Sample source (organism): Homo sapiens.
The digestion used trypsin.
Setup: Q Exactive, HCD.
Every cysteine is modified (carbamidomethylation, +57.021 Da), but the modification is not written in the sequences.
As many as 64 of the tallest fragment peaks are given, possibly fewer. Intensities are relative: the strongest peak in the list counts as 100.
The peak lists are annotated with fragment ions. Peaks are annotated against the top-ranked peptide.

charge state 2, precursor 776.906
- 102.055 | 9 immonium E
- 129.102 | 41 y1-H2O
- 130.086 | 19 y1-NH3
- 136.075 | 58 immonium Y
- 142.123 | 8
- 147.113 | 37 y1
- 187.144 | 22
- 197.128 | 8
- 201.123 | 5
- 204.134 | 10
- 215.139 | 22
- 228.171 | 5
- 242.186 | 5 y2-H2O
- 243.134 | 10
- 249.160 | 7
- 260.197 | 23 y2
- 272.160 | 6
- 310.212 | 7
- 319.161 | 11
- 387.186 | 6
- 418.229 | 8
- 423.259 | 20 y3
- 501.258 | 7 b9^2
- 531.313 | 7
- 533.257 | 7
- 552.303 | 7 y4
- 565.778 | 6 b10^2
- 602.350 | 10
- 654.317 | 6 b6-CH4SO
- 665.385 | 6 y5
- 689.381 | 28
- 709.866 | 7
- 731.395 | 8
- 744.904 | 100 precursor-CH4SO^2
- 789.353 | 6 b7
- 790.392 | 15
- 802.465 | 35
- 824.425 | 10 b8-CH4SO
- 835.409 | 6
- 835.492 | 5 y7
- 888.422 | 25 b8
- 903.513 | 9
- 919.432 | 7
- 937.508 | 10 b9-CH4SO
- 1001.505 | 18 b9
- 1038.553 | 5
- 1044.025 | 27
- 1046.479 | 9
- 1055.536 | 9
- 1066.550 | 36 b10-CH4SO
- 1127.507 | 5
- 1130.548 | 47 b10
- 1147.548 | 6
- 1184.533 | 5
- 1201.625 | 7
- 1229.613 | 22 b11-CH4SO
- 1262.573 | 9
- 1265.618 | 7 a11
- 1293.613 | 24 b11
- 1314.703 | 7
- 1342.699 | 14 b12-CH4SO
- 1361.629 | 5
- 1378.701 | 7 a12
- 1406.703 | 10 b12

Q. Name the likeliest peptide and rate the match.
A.
1) GM(ox)LREDAVLEYLK, probability 99%

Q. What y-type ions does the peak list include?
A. y1, y2, y3, y4, y5 and y7.

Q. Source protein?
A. Moesin (MSN, P26038), residues 181 to 193.

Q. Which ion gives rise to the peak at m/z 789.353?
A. Peak m/z 789.353 -> b7: the first 7 residues (GMLREDA), charge 1+.

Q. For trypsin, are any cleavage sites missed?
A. Count: 1. Location: after R4.